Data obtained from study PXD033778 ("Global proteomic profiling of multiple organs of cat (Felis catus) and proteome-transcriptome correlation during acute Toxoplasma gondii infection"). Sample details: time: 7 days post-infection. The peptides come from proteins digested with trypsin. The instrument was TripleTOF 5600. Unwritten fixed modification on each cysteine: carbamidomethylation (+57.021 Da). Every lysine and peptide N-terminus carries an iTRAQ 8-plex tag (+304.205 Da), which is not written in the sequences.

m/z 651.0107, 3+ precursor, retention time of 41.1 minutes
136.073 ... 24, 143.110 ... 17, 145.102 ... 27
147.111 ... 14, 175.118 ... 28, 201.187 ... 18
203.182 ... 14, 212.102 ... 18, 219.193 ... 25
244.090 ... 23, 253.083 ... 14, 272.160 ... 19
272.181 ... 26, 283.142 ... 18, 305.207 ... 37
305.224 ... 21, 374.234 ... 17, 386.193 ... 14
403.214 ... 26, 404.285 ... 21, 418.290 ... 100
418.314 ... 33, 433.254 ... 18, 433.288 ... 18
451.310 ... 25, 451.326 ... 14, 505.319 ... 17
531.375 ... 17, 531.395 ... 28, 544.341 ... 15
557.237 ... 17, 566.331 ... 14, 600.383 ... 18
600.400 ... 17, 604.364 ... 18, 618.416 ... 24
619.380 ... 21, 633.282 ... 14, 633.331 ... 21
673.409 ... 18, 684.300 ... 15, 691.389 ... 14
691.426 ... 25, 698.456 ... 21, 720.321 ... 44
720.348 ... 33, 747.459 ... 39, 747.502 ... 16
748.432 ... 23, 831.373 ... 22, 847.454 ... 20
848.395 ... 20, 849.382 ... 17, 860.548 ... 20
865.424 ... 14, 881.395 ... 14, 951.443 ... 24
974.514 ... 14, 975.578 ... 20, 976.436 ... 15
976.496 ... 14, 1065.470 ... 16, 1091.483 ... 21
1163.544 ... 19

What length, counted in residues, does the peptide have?
Number of residues: 14.

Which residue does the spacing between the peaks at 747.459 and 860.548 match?
Gap of 113.089 observed, consistent with residue mass 113.084 for leucine or isoleucine (L/I).

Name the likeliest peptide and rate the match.
  LLSELDQQSTEMPR, probability 99%

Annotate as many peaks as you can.
418.29 [b1]; 747.46 [b4]; 720.35 [y6]; 175.12 [y1]; 403.21 [y3]; 618.42 [b3]; 831.37 [y7-NH3]; 1091.48 [y9]; 848.40 [y7]; 975.58 [b6]; 860.55 [b5]; 531.38 [b2]; 600.40 [b3-H2O]; 976.44 [y8]; 386.19 [y3-NH3]